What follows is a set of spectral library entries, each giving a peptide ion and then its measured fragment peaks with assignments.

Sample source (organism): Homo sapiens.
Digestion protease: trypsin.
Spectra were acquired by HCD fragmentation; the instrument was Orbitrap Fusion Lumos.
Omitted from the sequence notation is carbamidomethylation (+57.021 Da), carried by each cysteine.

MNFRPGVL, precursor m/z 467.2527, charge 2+
'101.071' '52'; '102.055' '59'; '104.053' '823' immonium M; '110.071' '144'
'120.081' '406' immonium F; '129.102' '268'; '130.086' '49'; '131.081' '122'
'132.102' '298' y1; '136.075' '132'; '143.081' '53'; '143.118' '50'
'147.113' '99'; '155.081' '98' internal PG; '159.076' '75'; '166.086' '116'
'169.133' '63'; '172.115' '180'; '175.119' '80'; '177.102' '52'
'178.223' '50'; '197.128' '77'; '199.180' '56'; '201.069' '143'
'204.134' '185'; '215.139' '115'; '217.137' '613'; '223.108' '48'
'229.064' '94' b2-NH3; '243.134' '193'; '245.131' '86'; '246.091' '168' b2
'254.150' '107' internal PGV; '287.150' '59'; '315.166' '120'; '325.186' '48'
'333.177' '123'; '356.217' '50'; '379.195' '92'; '385.245' '145' y4
'387.708' '63'; '390.213' '59'; '396.224' '49'; '418.220' '71' internal NFR
'439.266' '62'; '446.261' '139'; '532.234' '97' b4-NH3; '541.345' '163' y5
'549.260' '108' b4; '559.344' '127'; '670.377' '76'; '671.367' '78'
'675.382' '81'; '679.357' '142'; '686.307' '112' b6-NH3; '688.410' '767' y6
'690.391' '76'; '703.334' '202' b6; '757.381' '152'; '774.408' '259'
'785.372' '66' b7-NH3; '785.430' '106' y7-NH3; '801.471' '186'; '802.458' '999' y7
Match confidence: secure